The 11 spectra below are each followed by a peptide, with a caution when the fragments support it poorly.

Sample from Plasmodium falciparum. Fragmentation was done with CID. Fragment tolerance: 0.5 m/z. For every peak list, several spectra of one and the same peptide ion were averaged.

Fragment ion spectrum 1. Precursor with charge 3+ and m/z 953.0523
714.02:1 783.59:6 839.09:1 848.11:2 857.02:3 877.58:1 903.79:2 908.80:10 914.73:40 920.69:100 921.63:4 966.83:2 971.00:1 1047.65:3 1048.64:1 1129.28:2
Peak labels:
* 920.69 = p-H3PO4^3
* 783.59 = y8
* 857.02 = b15-H3PO4^2
* 1047.65 = y10
* 1048.64 = y10 iso1
Top hit: S[+79.9663]DHEM[+15.9949]YDNIDAGAS[+79.9663]QTYPVQAGAIK 25% or S[+79.9663]DHEM[+15.9949]Y[+79.9663]DNIDAGASQTYPVQAGAIK 10% or SDHEM[+15.9949]Y[+79.9663]DNIDAGAS[+79.9663]QTYPVQAGAIK 5% or S[+79.9663]DHEM[+15.9949]YDNIDAGASQT[+79.9663]YPVQAGAIK 5% or none of these 55%
These differ only in where the modification sits.

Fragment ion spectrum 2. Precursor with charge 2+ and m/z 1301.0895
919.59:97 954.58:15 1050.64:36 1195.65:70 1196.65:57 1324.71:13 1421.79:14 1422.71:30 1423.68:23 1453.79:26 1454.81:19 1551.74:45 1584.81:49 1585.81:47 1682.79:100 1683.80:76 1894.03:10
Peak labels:
* 1682.79 = b13
* 919.59 = y8
* 1683.80 = b13 iso1
* 1195.65 = b10-H3PO4
* 1196.65 = b10-H3PO4 iso1
* 1584.81 = b13-H3PO4
* 1585.81 = b13-H3PO4 iso1
* 1551.74 = b12
* 1050.64 = y9
* 1422.71 = b11
* 1453.79 = b12-H3PO4
* 1423.68 = b11 iso1
* 1454.81 = b12-H3PO4 iso1
* 954.58 = b8-H3PO4
* 1421.79 = y12
* 1324.71 = b11-H3PO4
Top hit: KIESYYS[+79.9663]TQIEEMPLEVADYL 40% or KIES[+79.9663]YYSTQIEEMPLEVADYL 40% or KIESYYST[+79.9663]QIEEMPLEVADYL 10%
These differ only in where the modification sits.

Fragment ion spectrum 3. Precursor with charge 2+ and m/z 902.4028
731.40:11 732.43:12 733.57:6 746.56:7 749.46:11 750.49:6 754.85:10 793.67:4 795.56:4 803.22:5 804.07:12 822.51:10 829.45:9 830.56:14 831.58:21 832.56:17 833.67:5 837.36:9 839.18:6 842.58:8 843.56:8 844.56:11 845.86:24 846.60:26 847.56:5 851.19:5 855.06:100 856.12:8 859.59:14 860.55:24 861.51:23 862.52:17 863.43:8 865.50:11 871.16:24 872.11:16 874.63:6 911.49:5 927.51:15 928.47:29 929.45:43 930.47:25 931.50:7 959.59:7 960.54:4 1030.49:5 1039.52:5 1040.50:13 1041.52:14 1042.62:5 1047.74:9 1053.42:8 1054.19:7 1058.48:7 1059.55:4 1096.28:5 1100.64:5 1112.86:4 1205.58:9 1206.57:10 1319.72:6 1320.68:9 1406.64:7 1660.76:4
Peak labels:
* 927.51 = y8
* 830.56 = y7
* 732.43 = y7-H3PO4
* 731.40 = b7-NH3
* 829.45 = y8-H3PO4
* 733.57 = y7-H3PO4 iso1
* 1039.52 = y9-NH3
* 1100.64 = b11-H2O
Top hit: SIQASNFEPSGS[+79.9663]MQLK 25% or S[+79.9663]IQASNFEPSGSMQLK 15% or SIQASNFEPS[+79.9663]GSMQLK 10% or none of these 50%
These differ only in where the modification sits.

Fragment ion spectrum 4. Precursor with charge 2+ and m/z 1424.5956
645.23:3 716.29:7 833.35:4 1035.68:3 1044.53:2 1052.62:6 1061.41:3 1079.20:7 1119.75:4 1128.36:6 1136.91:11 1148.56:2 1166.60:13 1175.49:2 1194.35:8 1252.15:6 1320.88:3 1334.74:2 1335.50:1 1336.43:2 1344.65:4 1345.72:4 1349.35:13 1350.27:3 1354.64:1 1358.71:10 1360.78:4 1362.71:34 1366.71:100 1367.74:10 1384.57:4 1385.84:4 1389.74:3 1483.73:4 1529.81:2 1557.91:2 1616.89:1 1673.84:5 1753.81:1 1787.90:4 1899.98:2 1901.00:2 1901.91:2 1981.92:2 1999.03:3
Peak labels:
* 1362.71 = y12
* 1166.60 = y10
* 1136.91 = y21^2
* 1194.35 = y22^2
* 716.29 = b7-H2O
* 1252.15 = y23^2
* 1052.62 = y9
* 1673.84 = y15
* 1344.65 = y12-H2O
* 833.35 = b8
* 1787.90 = y16
* 1061.41 = b10
* 1035.68 = y9-NH3
* 1999.03 = y18-NH3
* 645.23 = b6-H2O
* 1175.49 = b11
* 1529.81 = y13
Top hit: [+42.0106]-MGDDDSAVNNNGSS[+79.9663]PVNNQGEHIQVK 85% or none of these 15%

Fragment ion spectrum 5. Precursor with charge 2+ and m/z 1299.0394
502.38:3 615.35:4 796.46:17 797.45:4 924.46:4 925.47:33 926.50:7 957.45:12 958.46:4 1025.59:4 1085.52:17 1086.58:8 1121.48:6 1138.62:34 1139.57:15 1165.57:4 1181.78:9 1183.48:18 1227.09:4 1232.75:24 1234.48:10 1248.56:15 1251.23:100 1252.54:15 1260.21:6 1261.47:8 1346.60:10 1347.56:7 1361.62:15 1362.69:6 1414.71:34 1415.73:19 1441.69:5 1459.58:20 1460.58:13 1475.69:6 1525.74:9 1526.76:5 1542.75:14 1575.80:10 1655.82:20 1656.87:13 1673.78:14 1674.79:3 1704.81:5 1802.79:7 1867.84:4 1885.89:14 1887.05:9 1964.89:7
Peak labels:
* 1138.62 = y9
* 1414.71 = y11
* 925.47 = y7
* 1655.82 = y13
* 1459.58 = b11
* 1415.73 = y11 iso1
* 1183.48 = b9
* 1085.52 = b9-H3PO4
* 796.46 = y6
* 1139.57 = y9 iso1
* 1248.56 = b10-H3PO4
* 1361.62 = b11-H3PO4
* 1885.89 = y15
* 1542.75 = y12
* 1656.87 = y13 iso1
* 1460.58 = b11 iso1
* 957.45 = b8-H3PO4
* 1346.60 = b10
* 1525.74 = y12-NH3
* 1181.78 = y19-H3PO4^2
* 1887.05 = y15 iso1
* 1086.58 = b9-H3PO4 iso1
* 1964.89 = b15
* 1347.56 = b10 iso1
* 926.50 = y7 iso1
* 1121.48 = y9-NH3
* 1475.69 = b12-H3PO4
* 1362.69 = b11-H3PO4 iso1
* 1526.76 = y12-NH3 iso1
* 1441.69 = b11-H2O
* 1165.57 = b9-H2O
* 615.35 = y5-H2O
* 1867.84 = y15-H2O
* 924.46 = b7-H2O
* 797.45 = y6 iso1
* 958.46 = b8-H3PO4 iso1
* 502.38 = y4-NH3
Top hit: HYES[+79.9663]DTELQYLNVEYNQDEK 80% or HYESDT[+79.9663]ELQYLNVEYNQDEK 15%
These differ only in where the modification sits.

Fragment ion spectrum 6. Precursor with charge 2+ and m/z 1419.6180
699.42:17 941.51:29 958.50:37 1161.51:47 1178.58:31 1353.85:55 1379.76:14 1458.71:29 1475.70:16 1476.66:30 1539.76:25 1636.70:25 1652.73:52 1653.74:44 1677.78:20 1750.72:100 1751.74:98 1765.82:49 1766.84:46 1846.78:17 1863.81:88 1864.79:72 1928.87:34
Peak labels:
* 1750.72 = y14
* 1751.74 = y14 iso1
* 1863.81 = y15
* 1864.79 = y15 iso1
* 1652.73 = y14-H3PO4
* 1765.82 = y15-H3PO4
* 1161.51 = y9
* 1766.84 = y15-H3PO4 iso1
* 1653.74 = y14-H3PO4 iso1
* 958.50 = b8-NH3
* 1928.87 = y16-H3PO4
* 1178.58 = y10-H3PO4
* 1476.66 = y12
* 1458.71 = b12-NH3
* 1636.70 = y13
* 1677.78 = b14
* 1846.78 = y15-NH3
* 699.42 = b6 or y6-NH3
* 1475.70 = b12
Top hit: LNENNNLYLNC[+57.0215]LSDS[+79.9663]YDENNVIK 75% or LNENNNLYLNC[+57.0215]LS[+79.9663]DSYDENNVIK 10% or LNENNNLYLNC[+57.0215]LSDSY[+79.9663]DENNVIK 5%
These differ only in where the modification sits.

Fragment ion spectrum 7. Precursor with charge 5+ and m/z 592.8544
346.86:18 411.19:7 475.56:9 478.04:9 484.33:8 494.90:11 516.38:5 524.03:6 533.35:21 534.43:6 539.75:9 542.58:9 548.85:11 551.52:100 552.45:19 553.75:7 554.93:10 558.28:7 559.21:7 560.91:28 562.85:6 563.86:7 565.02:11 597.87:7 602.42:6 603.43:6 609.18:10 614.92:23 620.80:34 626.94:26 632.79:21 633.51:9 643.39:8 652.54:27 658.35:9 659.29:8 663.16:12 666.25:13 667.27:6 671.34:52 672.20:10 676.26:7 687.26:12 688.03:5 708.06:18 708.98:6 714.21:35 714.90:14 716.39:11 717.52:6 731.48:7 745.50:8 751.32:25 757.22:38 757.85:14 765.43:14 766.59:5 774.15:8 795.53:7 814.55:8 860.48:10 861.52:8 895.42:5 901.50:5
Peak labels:
* 551.52 = y9^2
* 671.34 = y17^3
* 757.22 = y19^3
* 714.21 = y18^3
* 620.80 = b16^3
* 632.79 = y16^3
* 533.35 = b9^2
* 346.86 = b6^2
* 765.43 = b13^2
* 548.85 = b10-H3PO4^2
* 494.90 = y8^2
* 716.39 = y12^2 or b13-H3PO4^2
* 860.48 = y7
* 478.04 = y12^3 or b13-H3PO4^3
* 484.33 = b9-H3PO4^2
* 774.15 = y13^2
* 731.48 = y6
* 602.42 = y5
Top hit: S[+79.9663]KHSGDEEDEGYDKSDIKEENNNIK 60% or SKHS[+79.9663]GDEEDEGYDKSDIKEENNNIK 35%
These differ only in where the modification sits.

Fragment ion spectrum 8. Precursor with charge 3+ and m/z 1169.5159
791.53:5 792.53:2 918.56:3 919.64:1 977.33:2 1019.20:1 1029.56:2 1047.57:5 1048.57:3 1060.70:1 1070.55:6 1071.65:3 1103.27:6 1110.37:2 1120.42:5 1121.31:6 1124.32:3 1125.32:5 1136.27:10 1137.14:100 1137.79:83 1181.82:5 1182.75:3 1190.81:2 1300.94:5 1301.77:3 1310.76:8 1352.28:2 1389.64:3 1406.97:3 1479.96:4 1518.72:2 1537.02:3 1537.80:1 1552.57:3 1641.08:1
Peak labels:
* 1137.14 = p-H3PO4^3
* 791.53 = b7-H3PO4
* 1181.82 = b20-H3PO4^2
* 1047.57 = y9
* 1479.96 = y25-H3PO4^2
* 1048.57 = y9 iso1
* 1124.32 = b19-H3PO4^2
* 1389.64 = y12
* 918.56 = y8
* 792.53 = b7-H3PO4 iso1
* 1029.56 = y9-H2O
* 1518.72 = y13
* 919.64 = y8 iso1
Top hit: SLHLKET[+79.9663]PKDENEEEEENLDEGENVDKEK 60% or S[+79.9663]LHLKETPKDENEEEEENLDEGENVDKEK 25%
These differ only in where the modification sits.

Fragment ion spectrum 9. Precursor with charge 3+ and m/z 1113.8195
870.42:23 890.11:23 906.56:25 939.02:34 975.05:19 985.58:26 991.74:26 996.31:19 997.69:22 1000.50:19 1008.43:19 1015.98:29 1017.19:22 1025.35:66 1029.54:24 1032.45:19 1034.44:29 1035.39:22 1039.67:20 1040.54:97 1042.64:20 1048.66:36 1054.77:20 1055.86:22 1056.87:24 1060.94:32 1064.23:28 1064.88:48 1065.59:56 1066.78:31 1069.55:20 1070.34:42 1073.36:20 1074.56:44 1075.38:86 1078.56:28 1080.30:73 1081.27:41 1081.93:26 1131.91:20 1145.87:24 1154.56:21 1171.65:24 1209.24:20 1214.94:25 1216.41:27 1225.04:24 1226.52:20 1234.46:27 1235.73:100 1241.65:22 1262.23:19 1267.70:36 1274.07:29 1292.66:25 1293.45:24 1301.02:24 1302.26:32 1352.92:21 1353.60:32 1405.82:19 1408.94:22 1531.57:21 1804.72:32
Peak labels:
* 1235.73 = b23^2
* 1065.59 = b21-H3PO4^2
* 870.42 = y7
* 1241.65 = y10
* 1000.50 = b19^2
* 1405.82 = b26^2
Top hit: S[+79.9663]PSDVKPLPSPDTDVPLSSVEIENPETS[+79.9663]DQ 10% or SPSDVKPLPS[+79.9663]PDTDVPLSSVEIENPETS[+79.9663]DQ 10% or S[+79.9663]PSDVKPLPSPDTDVPLSSVEIENPET[+79.9663]SDQ 5% or SPSDVKPLPS[+79.9663]PDTDVPLSSVEIENPET[+79.9663]SDQ 5% or none of these 70%
These differ only in where the modification sits.

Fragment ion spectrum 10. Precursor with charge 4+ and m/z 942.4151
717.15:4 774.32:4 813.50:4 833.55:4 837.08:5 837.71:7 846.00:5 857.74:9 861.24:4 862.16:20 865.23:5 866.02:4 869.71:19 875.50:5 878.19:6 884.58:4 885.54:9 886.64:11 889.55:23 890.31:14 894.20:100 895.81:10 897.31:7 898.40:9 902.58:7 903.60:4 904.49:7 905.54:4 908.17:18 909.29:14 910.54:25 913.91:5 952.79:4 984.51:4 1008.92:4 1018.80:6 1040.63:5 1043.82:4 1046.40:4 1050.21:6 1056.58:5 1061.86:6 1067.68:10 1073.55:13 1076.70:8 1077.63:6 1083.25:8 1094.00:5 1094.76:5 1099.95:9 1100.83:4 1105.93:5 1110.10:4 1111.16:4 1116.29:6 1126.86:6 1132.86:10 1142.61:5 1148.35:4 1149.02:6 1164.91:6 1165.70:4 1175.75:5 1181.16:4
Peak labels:
* 886.64 = y15-H2O^2
* 895.81 = y15^2
* 1076.70 = y9 or y27-H2O^3
* 833.55 = y7
Top hit: ILKS[+79.9663]S[+79.9663]EEVGEHTNS[+79.9663]IINEDINKDQTDIIDEK 35% or ILKS[+79.9663]SEEVGEHT[+79.9663]NS[+79.9663]IINEDINKDQTDIIDEK 15% or ILKSS[+79.9663]EEVGEHT[+79.9663]NS[+79.9663]IINEDINKDQTDIIDEK 15% or ILKS[+79.9663]S[+79.9663]EEVGEHT[+79.9663]NSIINEDINKDQTDIIDEK 10% or none of these 25%
These differ only in where the modification sits.

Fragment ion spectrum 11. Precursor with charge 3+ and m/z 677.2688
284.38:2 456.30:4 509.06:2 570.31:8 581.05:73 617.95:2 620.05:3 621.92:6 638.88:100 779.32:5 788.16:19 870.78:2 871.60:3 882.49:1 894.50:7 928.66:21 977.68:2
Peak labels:
* 928.66 = y16^2
* 788.16 = y14^2 or b14^2
* 570.31 = b5
* 617.95 = b12-H3PO4^2
* 284.38 = y2
Top hit: SSS[+79.9663]NNTNNMTSNEIGDHK 20% or SS[+79.9663]SNNTNNMTSNEIGDHK 10% or S[+79.9663]SSNNTNNMTSNEIGDHK 10% or SSSNNTNNMTS[+79.9663]NEIGDHK 5% or none of these 55%
These differ only in where the modification sits.